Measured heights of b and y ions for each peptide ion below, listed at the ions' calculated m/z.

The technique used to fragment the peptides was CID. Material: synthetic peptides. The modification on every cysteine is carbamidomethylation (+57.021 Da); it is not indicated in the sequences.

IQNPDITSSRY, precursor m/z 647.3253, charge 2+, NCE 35
182.0812,1 y1
242.1499,323 b2
307.1506,1 y5 2+
338.1823,23 y2
356.1928,207 b3
421.2061,1 y7 2+
425.2143,31 y3
453.2456,11 b4
469.7325,22 y8 2+
512.2463,127 y4
526.7540,213 y9 2+
556.7884,144 b10 2+
568.2725,32 b5
590.7833,106 y10 2+
613.2940,231 y5
681.3566,92 b6
726.3781,60 y6
782.4043,45 b7
841.4050,37 y7
869.4363,5 b8
938.4578,817 y8
956.4683,2 b9
1052.5007,999 y9
1112.5695,3 b10
1180.5593,2 y10

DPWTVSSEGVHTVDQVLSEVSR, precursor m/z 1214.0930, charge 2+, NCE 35
361.2194,1 y3
399.1663,10 b3
490.2620,12 y4
500.2140,10 b4
577.2940,33 y5
598.2725,2 b11 2+
599.2824,3 b5
685.3572,5 y12 2+
686.3144,24 b6
690.3781,45 y6
698.3306,5 b13 2+
763.4021,2 y14 2+
773.3464,14 b7
789.4465,30 y7
819.8734,3 b15 2+
869.4076,4 b16 2+
871.4394,19 y16 2+
902.3890,38 b8
914.9554,38 y17 2+
917.5051,237 y8
925.9496,25 b17 2+
959.4105,19 b9
964.4896,19 y18 2+
969.4656,32 b18 2+
1015.0134,70 y19 2+
1032.5320,123 y9
1033.9869,22 b19 2+
1058.4789,51 b10
1083.5211,7 b20 2+
1108.0531,147 y20 2+
1127.0371,16 b21 2+
1131.6005,72 y10
1156.5795,999 y21 2+
1195.5378,268 b11
1232.6481,135 y11
1296.5854,22 b12
1369.7070,288 y12
1395.6539,75 b13
1468.7754,24 y13
1510.6809,87 b14
1525.7969,160 y14
1638.7395,18 b15
1654.8395,52 y15
1737.8079,26 b16
1741.8715,47 y16
1828.9036,81 y17
1850.8920,34 b17
1927.9719,26 y18
1937.9240,6 b18

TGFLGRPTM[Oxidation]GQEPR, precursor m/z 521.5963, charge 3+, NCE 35
159.0764,12 b2
175.1190,6 y1
201.1108,4 y3 2+
265.1401,2 y4 2+
272.1717,32 y2
306.1448,192 b3
316.6794,6 b6 2+
365.2057,2 b7 2+
367.1685,4 y6 2+
401.2143,18 y3
415.7296,3 b8 2+
419.2289,113 b4
466.2187,22 y8 2+
476.2504,9 b5
489.2473,27 b9 2+
529.2729,4 y4
544.2693,33 y9 2+
572.7800,999 y10 2+
581.7873,5 b11 2+
586.2944,22 y5
629.3221,736 y11 2+
632.3515,16 b6
646.3086,52 b12 2+
694.8350,6 b13 2+
702.8563,270 y12 2+
729.4042,4 b7
731.3670,64 y13 2+
733.3298,7 y6
830.4519,4 b8
834.3774,1 y7
931.4302,7 y8
977.4873,1 b9
1034.5088,1 b10

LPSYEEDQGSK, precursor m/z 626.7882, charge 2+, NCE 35
211.1441,33 b2
234.1448,9 y2
267.6295,3 y5 2+
291.1663,21 y3
298.1761,27 b3
332.1508,6 y6 2+
419.2249,131 y4
461.2395,24 b4
478.2038,20 y8 2+
534.2518,105 y5
570.2462,999 y10 2+
590.2820,60 b5
663.2944,95 y6
719.3246,32 b6
792.3370,166 y7
834.3516,148 b7
955.4003,101 y8
962.4102,9 b8
1019.4316,12 b9
1042.4324,232 y9
1106.4636,30 b10
1139.4851,31 y10